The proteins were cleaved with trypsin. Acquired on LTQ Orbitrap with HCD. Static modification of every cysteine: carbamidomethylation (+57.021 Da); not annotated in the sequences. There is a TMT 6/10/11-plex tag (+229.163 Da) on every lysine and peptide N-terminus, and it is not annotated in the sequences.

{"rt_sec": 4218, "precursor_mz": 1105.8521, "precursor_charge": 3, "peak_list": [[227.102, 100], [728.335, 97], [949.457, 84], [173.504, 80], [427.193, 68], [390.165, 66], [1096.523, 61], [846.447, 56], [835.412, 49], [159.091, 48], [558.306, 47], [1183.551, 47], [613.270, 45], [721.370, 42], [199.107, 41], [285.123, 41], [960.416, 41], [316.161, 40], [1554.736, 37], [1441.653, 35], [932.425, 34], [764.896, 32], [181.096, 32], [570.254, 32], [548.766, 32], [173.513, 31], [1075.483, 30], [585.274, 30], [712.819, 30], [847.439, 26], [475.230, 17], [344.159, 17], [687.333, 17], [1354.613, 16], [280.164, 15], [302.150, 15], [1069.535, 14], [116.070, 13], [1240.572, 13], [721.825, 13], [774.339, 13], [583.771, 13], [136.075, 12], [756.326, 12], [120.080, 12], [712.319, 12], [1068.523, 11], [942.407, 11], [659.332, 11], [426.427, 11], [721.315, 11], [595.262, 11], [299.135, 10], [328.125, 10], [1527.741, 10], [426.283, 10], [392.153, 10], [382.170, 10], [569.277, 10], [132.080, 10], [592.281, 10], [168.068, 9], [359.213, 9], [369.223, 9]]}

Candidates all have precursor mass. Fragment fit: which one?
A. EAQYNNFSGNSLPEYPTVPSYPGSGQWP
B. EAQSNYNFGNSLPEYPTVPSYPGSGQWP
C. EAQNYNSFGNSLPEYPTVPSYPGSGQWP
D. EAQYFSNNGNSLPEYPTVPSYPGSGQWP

Choice A (EAQYNNFSGNSLPEYPTVPSYPGSGQWP). Compare the matched b and y ions: 15 for A, 11 for B, 13 for C and 13 for D.

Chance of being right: 99%
Ions assigned: y1 (116.070), y2 (302.150), y7 (728.335), y10 (1075.483), b1 (359.213), b3 (558.306), b4 (721.370), b5 (835.412), b6 (949.457), b7 (1096.523), b8 (1183.551), b9 (1240.572), b10 (1354.613), b11 (1441.653), b12 (1554.736), y6-18 (613.270), y9-18 (960.416), b6-17 (932.425), a7 (1068.523), internal PT-18 (181.096), internal PT (199.107), internal PE (227.102), internal PGSG (299.135), internal PEY (390.165), internal YNN (392.153), internal PGSGQ (427.193), internal PEYPTV (687.333), immonium F (120.080), immonium Y (136.075), immonium W (159.091), a7 13C (1069.535)